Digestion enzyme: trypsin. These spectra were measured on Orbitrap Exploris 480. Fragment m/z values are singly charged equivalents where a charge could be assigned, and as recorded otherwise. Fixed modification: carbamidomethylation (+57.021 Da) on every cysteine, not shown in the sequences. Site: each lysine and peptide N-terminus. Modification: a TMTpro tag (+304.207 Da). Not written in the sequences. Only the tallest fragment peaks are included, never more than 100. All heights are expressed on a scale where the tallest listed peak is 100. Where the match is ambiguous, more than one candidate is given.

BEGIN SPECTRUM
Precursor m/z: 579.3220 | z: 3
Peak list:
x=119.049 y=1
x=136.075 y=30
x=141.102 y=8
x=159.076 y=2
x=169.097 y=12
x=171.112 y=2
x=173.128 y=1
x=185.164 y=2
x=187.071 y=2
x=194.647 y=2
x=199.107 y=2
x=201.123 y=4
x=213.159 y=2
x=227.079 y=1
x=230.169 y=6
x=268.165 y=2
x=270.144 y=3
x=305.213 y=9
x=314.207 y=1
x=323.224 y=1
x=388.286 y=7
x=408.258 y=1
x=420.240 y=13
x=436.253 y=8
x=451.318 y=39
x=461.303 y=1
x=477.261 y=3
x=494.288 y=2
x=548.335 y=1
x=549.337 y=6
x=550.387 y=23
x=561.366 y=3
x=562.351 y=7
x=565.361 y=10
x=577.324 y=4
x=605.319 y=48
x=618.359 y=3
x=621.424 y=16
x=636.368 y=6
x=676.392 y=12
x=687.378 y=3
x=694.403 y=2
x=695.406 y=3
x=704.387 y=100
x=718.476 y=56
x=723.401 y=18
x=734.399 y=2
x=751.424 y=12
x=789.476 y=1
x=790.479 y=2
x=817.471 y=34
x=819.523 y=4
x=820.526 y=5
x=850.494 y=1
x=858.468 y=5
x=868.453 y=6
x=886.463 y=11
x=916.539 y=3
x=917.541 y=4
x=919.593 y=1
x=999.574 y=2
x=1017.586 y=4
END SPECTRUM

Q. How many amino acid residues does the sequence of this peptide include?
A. Length: 10 residues.

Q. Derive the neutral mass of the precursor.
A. M = (m/z − 1.00728) × 3 = 1734.944 Da.

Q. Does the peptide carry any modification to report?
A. No, nothing to report.

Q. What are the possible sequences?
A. MISSYVGENK - 99%

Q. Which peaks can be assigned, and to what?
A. 136.075 imm(Y), 305.213 cleaved tag, 408.258 a(1), 436.253 b(1), 451.318 y(1), 548.335 y(2)-NH3, 549.337 b(2), 565.361 y(2), 618.359 b(3)-H2O, 636.368 b(3), 676.392 y(3)-H2O, 694.403 y(3), 695.406 a(4), 723.401 b(4), 734.399 y(4)-NH3, 751.424 y(4), 850.494 y(5), 858.468 a(5), 868.453 b(5)-H2O, 886.463 b(5)